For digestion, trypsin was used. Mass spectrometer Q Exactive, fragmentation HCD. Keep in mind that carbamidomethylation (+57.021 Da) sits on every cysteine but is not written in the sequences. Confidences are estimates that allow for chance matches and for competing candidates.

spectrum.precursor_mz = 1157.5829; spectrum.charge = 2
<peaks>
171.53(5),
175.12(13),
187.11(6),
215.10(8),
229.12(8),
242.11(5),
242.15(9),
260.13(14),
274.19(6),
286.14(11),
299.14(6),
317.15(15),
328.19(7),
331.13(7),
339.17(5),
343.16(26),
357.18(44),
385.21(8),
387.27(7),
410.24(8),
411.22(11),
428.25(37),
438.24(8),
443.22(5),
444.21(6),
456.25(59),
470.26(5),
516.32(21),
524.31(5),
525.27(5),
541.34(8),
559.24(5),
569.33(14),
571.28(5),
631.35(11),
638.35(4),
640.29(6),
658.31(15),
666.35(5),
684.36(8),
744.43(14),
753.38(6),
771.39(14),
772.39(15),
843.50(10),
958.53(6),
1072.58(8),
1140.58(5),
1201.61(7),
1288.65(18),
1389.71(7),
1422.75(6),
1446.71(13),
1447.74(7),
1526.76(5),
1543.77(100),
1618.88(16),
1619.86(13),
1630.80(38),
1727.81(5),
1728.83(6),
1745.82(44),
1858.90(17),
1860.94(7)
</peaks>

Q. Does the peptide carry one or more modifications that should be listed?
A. No, there is none to report.

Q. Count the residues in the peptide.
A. Peptide length = 22 residues.

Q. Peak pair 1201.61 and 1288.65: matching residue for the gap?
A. The distance between the peaks is 87.04, which fits the residue mass of serine (S), 87.03.

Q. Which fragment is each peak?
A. 175.12 y1; 187.11 DV-28 internal; 215.10 DV internal; 229.12 ID internal; 242.11 SPG internal; 242.15 b3; 274.19 y2; 286.14 GID internal; 328.19 IDV internal; 331.13 SEN internal; 339.17 b4-18; 343.16 SPGT internal; 357.18 b4; 385.21 GIDV internal; 387.27 y3; 428.25 a5; 438.24 b5-18; 443.22 DVID internal; 456.25 b5; 516.32 y4; 541.34 a6; 569.33 b6; 631.35 y5; 666.35 b7-18; 684.36 b7; 744.43 y6; 753.38 b8-18; 771.39 b8; 772.39 y14^2; 843.50 y7; 958.53 y8; 1072.58 y9; 1201.61 y10; 1288.65 y11; 1446.71 y13; 1543.77 y14; 1630.80 y15; 1727.81 y16-18; 1745.82 y16; 1858.90 y17

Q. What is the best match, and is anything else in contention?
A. AGIDVIDSPGTSENDVLDELVR [high, 99%]

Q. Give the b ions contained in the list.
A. b3, b4, b5, b6, b7 and b8.

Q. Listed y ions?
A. y1, y2, y3, y4, y5, y6, y7, y8, y9, y10, y11, y13, y14, y15, y16 and y17.

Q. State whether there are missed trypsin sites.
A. None present.